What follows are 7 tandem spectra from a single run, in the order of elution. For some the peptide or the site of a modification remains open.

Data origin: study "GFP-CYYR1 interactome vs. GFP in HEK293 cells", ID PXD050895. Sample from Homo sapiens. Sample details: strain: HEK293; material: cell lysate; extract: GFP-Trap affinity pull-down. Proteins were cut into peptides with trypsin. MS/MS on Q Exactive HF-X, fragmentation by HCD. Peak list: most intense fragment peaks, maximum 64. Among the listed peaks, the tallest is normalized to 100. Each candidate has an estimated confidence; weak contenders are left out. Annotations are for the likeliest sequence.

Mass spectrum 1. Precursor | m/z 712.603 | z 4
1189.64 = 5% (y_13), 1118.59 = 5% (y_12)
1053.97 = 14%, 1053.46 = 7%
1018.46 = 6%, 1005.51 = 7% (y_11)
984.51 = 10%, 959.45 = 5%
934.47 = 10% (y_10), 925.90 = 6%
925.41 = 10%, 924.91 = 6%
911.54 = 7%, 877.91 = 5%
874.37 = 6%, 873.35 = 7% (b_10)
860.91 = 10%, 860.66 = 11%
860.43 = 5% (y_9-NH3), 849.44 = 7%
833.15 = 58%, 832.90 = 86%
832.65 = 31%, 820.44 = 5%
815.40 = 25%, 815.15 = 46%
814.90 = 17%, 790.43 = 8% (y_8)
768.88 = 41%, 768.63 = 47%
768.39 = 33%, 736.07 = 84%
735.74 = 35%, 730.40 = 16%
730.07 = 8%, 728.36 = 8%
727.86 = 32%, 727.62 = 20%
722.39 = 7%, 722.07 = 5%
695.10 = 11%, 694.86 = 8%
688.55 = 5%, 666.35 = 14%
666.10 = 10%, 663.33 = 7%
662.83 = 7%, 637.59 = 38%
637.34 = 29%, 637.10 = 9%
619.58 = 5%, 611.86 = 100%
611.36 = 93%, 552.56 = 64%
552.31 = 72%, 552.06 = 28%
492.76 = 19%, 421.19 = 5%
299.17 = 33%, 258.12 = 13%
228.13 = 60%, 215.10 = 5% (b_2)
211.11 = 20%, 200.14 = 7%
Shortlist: {"VDEGAGDSAAVASGGAQTLALAGSPAPSGHPK selected as M+1": "toss-up"}

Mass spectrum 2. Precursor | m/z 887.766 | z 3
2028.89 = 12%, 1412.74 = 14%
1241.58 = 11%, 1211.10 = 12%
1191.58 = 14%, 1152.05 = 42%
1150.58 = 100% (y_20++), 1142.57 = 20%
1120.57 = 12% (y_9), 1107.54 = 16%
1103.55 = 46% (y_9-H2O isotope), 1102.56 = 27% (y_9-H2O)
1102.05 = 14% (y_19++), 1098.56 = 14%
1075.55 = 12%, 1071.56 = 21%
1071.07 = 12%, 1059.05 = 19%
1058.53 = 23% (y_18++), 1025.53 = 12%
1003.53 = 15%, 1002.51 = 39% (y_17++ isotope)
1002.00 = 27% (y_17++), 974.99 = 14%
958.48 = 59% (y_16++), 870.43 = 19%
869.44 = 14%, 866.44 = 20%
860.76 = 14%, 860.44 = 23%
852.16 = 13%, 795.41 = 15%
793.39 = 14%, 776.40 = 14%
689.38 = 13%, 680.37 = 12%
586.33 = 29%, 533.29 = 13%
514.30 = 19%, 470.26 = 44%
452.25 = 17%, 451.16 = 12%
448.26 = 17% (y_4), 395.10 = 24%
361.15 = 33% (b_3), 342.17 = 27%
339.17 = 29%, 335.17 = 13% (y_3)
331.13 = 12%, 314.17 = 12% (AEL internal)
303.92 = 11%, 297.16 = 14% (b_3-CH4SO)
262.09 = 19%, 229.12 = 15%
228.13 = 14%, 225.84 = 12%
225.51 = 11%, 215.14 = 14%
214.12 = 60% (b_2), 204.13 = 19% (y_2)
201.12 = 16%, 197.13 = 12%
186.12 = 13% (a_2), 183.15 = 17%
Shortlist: {"VNM(+15.99)PSLSPAELWQATNRWDLMGK selected as M+1": "very likely"}
Molecular formula: C117H182N32O35S2

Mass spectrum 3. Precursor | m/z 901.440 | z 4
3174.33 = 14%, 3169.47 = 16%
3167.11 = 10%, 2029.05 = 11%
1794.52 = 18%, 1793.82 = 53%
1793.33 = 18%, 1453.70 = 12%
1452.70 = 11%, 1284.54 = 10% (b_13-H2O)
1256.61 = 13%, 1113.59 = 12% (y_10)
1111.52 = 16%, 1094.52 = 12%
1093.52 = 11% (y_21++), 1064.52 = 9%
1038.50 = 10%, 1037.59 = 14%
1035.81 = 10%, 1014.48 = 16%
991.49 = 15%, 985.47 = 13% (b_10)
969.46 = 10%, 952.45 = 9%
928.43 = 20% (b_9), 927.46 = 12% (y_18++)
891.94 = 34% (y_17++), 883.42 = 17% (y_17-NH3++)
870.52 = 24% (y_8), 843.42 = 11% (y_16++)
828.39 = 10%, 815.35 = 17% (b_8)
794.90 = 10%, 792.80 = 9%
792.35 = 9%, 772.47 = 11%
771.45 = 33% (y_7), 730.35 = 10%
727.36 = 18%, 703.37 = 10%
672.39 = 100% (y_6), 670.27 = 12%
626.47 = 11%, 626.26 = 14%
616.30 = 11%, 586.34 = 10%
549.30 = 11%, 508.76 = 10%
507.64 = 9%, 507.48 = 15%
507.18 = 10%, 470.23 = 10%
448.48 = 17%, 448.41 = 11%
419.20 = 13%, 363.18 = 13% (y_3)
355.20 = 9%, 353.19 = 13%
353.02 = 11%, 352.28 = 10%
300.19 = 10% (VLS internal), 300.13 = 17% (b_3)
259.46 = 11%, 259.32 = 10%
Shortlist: {"NGQESGLEIGTDTIQFGAPASNGNENEVVPVLSEK selected as M+2": "very likely"}
Molecular formula: C152H242N42O59

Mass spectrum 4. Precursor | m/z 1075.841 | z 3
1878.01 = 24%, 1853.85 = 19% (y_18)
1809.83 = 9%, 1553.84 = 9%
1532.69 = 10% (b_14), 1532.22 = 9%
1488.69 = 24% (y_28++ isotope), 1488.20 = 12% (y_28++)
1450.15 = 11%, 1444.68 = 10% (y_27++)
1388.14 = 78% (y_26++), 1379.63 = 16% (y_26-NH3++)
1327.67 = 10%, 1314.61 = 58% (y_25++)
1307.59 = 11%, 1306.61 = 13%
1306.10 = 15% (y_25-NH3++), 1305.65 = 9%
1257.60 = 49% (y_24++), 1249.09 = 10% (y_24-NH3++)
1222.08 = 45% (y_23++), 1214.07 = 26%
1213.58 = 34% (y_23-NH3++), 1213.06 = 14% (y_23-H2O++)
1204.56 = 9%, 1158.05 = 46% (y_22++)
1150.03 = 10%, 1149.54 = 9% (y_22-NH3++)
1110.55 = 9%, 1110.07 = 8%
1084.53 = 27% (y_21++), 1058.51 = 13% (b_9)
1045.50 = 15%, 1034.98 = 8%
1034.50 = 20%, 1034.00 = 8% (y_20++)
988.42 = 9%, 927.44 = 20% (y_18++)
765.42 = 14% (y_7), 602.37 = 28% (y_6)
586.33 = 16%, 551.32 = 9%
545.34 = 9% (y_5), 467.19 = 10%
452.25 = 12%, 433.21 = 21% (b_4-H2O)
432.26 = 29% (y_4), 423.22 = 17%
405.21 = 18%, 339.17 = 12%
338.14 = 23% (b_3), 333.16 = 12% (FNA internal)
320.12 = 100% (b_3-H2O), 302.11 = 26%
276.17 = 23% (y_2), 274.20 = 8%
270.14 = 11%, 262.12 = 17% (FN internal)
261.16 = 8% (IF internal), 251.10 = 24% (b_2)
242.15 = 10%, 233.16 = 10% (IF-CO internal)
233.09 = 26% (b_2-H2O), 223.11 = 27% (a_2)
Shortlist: {"YSSIFNAQFTNVCGKPT(-18.01)LAEM(+15.99)GCYGLGVTR": "toss-up", "YSSIFNAQFTNVCGKPTLAE(-18.01)M(+15.99)GCYGLGVTR": "long shot"}
The doubt is over which residue is modified.

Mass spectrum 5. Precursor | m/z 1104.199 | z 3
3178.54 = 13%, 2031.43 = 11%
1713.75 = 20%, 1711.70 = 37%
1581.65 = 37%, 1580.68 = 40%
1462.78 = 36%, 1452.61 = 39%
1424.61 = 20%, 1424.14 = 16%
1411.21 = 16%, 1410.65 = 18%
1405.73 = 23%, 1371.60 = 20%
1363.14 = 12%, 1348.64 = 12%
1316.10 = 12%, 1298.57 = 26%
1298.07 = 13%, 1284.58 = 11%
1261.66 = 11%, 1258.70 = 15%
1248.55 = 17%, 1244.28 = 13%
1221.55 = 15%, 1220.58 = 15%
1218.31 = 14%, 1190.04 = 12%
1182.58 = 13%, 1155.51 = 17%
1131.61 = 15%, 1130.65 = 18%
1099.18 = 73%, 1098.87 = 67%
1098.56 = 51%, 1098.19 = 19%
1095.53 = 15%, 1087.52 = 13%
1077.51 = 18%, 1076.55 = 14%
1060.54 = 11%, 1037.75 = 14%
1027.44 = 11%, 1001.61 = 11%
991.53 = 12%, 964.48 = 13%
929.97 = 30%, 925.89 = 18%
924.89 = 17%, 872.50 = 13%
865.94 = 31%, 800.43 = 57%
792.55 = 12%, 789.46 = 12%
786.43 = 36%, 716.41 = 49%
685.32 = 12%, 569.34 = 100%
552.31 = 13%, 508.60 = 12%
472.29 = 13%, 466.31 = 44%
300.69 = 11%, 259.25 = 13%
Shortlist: not identified

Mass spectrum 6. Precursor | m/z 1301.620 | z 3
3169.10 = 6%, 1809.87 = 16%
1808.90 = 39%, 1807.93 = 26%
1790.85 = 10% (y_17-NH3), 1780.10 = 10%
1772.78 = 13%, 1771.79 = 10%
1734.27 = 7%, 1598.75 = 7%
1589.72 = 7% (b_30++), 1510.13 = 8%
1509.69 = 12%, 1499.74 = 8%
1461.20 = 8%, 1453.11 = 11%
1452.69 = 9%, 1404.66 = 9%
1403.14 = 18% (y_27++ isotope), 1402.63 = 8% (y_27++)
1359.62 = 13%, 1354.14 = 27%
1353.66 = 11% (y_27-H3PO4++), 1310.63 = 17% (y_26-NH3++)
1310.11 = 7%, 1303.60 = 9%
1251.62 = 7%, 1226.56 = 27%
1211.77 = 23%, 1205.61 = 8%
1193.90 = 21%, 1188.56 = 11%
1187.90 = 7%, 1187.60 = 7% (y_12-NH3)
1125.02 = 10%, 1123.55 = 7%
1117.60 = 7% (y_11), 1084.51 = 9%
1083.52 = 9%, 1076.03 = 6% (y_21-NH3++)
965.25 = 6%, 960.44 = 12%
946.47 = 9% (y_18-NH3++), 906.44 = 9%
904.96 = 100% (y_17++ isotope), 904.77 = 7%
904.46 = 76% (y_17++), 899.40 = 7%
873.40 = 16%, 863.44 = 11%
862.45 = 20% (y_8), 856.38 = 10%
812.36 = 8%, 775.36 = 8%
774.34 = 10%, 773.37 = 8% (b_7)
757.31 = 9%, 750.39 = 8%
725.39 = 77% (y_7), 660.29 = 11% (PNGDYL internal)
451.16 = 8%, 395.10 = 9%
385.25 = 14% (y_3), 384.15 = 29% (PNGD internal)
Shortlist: {"LLPNGDYLNVS(+79.97)PSDAVTTGTPPDFFSAALHPGGEPLR": "long shot", "LLPNGDYLNVSPS(+79.97)DAVTTGTPPDFFSAALHPGGEPLR": "long shot", "LLPNGDYLNVSPSDAVTTGT(+79.97)PPDFFSAALHPGGEPLR": "long shot"}
The doubt is over which residue is modified.

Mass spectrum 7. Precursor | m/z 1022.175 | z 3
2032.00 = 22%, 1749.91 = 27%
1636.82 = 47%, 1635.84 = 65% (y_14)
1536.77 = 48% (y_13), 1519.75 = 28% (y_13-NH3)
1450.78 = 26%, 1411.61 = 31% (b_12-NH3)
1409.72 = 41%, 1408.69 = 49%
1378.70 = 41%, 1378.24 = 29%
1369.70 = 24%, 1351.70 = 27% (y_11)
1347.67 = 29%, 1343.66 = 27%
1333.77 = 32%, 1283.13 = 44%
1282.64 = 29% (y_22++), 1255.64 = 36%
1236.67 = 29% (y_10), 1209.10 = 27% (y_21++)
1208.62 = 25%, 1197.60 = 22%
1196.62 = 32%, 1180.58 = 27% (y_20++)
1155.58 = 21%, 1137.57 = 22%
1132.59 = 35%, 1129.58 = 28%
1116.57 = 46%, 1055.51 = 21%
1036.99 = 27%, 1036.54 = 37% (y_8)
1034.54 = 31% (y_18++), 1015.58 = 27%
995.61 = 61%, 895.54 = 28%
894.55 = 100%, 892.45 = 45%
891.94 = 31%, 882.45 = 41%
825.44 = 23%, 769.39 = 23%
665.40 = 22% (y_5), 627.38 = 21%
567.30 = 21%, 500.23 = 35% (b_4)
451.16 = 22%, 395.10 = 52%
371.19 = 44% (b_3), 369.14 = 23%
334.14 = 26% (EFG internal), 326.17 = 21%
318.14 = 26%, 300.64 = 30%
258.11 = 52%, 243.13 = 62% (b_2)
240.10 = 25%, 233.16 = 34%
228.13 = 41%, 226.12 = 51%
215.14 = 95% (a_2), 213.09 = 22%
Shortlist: {"LEQEFGEYFTAIVQGDSLEEIYNKIK selected as M+1": "very likely"}
Molecular formula: C140H211N31O46